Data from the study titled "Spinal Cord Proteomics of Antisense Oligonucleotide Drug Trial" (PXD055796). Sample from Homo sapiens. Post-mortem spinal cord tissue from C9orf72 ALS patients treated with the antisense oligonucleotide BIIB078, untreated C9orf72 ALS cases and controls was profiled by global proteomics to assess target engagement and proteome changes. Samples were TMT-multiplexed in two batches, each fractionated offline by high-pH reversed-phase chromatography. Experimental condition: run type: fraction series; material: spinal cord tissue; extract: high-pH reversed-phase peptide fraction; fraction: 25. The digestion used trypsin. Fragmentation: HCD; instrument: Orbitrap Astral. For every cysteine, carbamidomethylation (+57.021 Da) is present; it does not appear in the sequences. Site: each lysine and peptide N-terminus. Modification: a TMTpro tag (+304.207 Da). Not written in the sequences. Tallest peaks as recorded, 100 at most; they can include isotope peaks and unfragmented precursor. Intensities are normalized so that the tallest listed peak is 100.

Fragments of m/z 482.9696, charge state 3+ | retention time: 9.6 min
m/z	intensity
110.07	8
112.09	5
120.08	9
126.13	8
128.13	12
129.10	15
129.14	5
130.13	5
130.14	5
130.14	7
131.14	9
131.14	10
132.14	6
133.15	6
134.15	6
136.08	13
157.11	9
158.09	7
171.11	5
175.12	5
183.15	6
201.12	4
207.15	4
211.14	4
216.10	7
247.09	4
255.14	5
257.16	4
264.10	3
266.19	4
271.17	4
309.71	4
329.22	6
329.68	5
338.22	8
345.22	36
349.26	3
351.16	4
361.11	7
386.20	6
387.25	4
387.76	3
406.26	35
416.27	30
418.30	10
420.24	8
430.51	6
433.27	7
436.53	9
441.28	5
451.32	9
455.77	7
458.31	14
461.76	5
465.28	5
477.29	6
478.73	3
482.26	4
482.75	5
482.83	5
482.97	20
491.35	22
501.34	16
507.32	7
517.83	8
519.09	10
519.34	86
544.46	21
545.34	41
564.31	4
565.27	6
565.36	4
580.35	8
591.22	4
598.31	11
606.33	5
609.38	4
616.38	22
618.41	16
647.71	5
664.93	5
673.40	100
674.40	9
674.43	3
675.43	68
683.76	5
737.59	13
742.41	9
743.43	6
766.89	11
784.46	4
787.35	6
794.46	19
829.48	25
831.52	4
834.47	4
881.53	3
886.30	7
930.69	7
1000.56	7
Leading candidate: TLVGVGASLGLR
Certainty: very strong, 99%
PTMs: only the fixed ones
Molecular formula: C58[13C]7H116N16[15N]2O18
Calculated mass: 1445.8891 Da
Matched intensity: 59%
Backbone bonds with an ion: 10 of 11
Protein's organism: Homo sapiens
Order not fixed by the main ion series: G10-L11
Interpreted peaks: 175.12: y1, 345.22: y3, 458.31: y4, 545.34: y5, 616.38: y6, 673.40: y7, 829.48: y9, 406.26: b1, 519.34: b2, 618.41: b3, 675.43: b4, 831.52: b6, 157.11: y1-H2O, 158.09: y1-NH3, 271.17: y2-NH3, 441.28: y4-NH3, 455.77: y10-H2O^2, 501.34: b2-H2O, 491.35: a2, 477.29: parent-NH3^3, 482.97: parent^3, 171.11: internal-LG, 201.12: internal-SL, 216.10: internal-GAS, 126.13: reporter ion, 128.13: reporter ion, 129.14: reporter ion, 130.13: reporter ion, 130.14: reporter ion, 130.14: reporter ion, 131.14: reporter ion, 131.14: reporter ion, 132.14: reporter ion, 133.15: reporter ion, 134.15: reporter ion, 674.40: y7 isotope